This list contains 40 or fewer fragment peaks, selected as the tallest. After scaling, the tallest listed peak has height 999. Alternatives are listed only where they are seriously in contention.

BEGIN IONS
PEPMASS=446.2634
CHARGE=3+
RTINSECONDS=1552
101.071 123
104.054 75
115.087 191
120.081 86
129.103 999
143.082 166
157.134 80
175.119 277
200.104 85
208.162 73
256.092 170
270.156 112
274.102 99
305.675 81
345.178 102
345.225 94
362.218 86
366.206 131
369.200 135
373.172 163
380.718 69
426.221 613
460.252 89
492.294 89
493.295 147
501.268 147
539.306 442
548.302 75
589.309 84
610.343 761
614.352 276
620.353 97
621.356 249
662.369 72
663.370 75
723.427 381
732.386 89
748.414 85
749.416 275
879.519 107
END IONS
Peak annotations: 175.119 [y1]; 369.200 [y2]; 426.221 [y3]; 539.306 [y4]; 270.156 [y4 2+]; 610.343 [y5]; 305.675 [y5 2+]; 723.427 [y6]; 362.218 [y6 2+]; 879.519 [y8]; 548.302 [y10 2+]; 614.352 [b6]; 256.092 [int DTG-H2O]; 274.102 [int DTG]; 345.178 [int KDT]; 373.172 [int DTGV]
Likeliest peptide: IKDTGVIALGH[Carbamidomethyl]R
Estimated confidence: strong
PTMs: carbamidomethylation on H11 | Error: +4.5 ppm | Intensity explained: 51% | Cleavages seen: 8 of 11 | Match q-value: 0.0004 | Order not fixed by the main ion series: I1-K2, D3-T4, G5-V6

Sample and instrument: This sample is of Burkholderia sp. H5.7(2011) origin. Recorded for this sample: strain: SRS-46; genome: SAMN08567954; material: cells; treatment: untreated (no uranium); dose: 0 µM uranium; time: 1 day; medium: 4 M medium with 0.04% yeast extract. Proteolytic enzyme: trypsin. Instrument used: Q Exactive.